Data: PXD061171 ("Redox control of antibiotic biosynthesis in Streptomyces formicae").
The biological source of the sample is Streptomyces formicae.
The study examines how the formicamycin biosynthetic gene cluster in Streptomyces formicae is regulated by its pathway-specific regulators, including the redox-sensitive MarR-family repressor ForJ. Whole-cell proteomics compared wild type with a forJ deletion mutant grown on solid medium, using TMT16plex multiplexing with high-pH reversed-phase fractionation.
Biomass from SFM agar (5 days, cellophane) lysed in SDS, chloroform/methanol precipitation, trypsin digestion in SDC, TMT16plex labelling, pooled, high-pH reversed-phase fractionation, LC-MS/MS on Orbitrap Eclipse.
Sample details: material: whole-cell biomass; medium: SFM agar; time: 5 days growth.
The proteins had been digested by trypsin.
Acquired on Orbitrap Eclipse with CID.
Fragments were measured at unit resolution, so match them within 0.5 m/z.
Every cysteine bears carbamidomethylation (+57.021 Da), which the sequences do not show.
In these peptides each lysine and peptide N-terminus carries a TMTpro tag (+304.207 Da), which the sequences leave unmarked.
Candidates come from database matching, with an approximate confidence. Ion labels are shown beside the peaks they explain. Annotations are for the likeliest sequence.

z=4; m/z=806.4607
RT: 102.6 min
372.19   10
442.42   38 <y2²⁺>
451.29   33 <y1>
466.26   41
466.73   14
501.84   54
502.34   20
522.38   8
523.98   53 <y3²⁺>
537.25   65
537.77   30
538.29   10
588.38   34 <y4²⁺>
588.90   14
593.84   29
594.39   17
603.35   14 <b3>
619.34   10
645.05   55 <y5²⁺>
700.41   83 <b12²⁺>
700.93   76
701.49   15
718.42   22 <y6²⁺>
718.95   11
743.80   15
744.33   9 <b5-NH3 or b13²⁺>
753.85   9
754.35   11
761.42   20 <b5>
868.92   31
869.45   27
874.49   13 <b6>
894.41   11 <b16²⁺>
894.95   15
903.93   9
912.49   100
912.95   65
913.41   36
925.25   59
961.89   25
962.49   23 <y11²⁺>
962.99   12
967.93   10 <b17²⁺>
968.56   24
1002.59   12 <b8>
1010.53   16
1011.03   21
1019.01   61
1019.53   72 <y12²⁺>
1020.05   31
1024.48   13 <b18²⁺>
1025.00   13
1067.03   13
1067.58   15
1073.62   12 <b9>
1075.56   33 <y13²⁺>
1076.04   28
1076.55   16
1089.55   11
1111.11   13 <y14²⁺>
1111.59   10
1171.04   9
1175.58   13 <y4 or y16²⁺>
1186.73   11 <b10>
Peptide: NALSALGAALNVSDDAFLEYKK (confidence 99%)
Modified residues: only the fixed ones | Precursor error: +0.6 ppm | Matched intensity: 35% | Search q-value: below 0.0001 | Protein match: Putative membrane protein (KY5_2045, A0A291Q6F1) | Location: 148-169 | Organism: Streptomyces formicae | Precursor neutral mass: 3221.814 Da | Order taken from the database: N1-L3, S4-A5, G7-A8, S13-A16